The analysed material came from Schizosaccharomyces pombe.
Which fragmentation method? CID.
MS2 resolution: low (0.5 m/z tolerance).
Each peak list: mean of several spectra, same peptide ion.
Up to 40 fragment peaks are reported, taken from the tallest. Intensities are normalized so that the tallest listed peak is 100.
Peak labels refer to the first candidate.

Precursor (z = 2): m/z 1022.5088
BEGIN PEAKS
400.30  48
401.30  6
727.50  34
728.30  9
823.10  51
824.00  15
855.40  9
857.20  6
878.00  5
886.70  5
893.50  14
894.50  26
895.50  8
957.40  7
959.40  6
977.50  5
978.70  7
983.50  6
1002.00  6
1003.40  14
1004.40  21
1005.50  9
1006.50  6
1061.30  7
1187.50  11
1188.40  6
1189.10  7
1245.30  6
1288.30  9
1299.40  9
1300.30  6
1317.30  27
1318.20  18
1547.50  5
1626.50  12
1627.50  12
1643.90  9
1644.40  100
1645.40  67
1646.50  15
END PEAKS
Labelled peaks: 727.50 y_6 | 855.40 y_7 | 983.50 y_8 | 1187.50 y_10 | 1288.30 y_11 | 1547.50 y_13 | 823.10 y_14^2 | 886.70 y_15^2 | 857.20 b_8 | 1061.30 b_10 | 1317.30 b_12 | 1299.40 b_12-H2O | 400.30 y_3 or b_4 | 1626.50 b_15-H2O or y_14-H2O | 1644.40 y_14 or b_15 | 1188.40 y_10 isotope | 1318.20 b_12 isotope
Possible sequences:
- TGLQPQMTGFQQPMVPQR	very strong, 99%
Chemical formula: C88H142N26O26S2 | Calculated mass: 2043.0030 Da | Share of listed intensity explained: 56% | Cleavages seen: 8 of 17 | Organism: Schizosaccharomyces pombe | Order not fixed by the main ion series: T1-L3, Q6-M7, G9-F10, P13-R18